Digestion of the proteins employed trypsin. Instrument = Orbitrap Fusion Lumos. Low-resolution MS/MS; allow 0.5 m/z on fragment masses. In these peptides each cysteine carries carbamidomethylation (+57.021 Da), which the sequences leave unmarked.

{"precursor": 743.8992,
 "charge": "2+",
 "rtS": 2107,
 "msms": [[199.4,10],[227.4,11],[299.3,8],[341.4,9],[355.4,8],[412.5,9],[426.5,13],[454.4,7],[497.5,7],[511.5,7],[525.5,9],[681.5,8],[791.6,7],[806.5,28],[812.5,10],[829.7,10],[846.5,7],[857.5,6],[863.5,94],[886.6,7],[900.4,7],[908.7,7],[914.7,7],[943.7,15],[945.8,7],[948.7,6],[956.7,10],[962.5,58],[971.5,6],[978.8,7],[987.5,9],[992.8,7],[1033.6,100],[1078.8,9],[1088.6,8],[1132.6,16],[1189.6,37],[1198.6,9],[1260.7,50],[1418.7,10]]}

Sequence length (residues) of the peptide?
Its length is 14 residues.

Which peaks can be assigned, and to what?
y9: 1033.6
y7: 863.5
y8: 962.5
y12: 1260.7
y11: 1189.6
y6: 806.5
y10: 1132.6
a5: 426.5
b2: 227.4
a2: 199.4
b6: 525.5
b4: 355.4
b8: 681.5
b5: 454.4
y7-NH3: 846.5
a6: 497.5

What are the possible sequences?
LLAGVAVGPFEEER, probability 99%

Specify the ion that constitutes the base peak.
The identity of the m/z 1033.6 peak is y9: the last 9 residues (AVGPFEEER), charge 1+.

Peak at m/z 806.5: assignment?
m/z 806.5: y6, the last 6 residues (PFEEER), charge 1+.

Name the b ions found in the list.
b2, b4, b5, b6 and b8.

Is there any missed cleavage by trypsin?
There are none.